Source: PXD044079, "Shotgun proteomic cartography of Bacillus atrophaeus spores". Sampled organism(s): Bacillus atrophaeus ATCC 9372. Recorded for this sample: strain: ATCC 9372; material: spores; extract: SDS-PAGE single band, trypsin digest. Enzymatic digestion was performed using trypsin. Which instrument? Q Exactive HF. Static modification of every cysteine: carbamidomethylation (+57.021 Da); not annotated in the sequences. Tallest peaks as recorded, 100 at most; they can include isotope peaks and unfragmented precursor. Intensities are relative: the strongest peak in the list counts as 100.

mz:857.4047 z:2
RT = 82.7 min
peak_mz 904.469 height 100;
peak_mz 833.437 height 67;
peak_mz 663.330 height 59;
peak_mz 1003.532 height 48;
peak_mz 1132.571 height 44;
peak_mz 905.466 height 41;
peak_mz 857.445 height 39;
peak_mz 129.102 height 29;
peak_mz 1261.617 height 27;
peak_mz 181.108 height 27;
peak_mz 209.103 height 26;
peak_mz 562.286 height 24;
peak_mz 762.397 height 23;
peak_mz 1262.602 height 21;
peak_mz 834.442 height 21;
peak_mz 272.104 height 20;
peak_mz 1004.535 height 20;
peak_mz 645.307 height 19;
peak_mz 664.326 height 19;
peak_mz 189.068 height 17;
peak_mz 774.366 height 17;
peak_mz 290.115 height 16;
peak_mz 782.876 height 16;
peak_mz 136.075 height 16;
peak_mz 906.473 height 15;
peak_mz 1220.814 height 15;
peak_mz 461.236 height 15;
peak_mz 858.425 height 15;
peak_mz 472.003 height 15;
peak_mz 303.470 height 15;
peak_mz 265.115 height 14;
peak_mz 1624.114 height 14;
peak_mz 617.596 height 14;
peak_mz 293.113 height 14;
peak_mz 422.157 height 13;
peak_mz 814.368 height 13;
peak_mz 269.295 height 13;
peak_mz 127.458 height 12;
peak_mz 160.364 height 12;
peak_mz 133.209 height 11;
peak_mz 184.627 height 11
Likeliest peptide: GMTYEEVAAVTTENAK, 0.99
Mods: none; Matched intensity: 67%; Bonds covered: 11 of 15; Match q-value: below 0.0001; Species: Bacillus atrophaeus; Neutral mass: 1712.795 Da; Order not shown by the fragments: G1-M2, E13-K16
Peak assignments: 461.24: y(4); 562.29: y(5); 663.33: y(6); 762.40: y(7); 833.44: y(8); 904.47: y(9); 1003.53: y(10); 1132.57: y(11); 1261.62: y(12); 189.07: b(2); 290.12: b(3); 129.10: y(1)-H2O; 645.31: y(6)-H2O; 272.10: b(3)-H2O; 265.12: internal TY; 293.11: internal YE; 422.16: internal YEE; 136.08: Y immonium; 834.44: y(8) iso1; 905.47: y(9) iso1; 906.47: y(9) iso2; 1004.54: y(10) iso1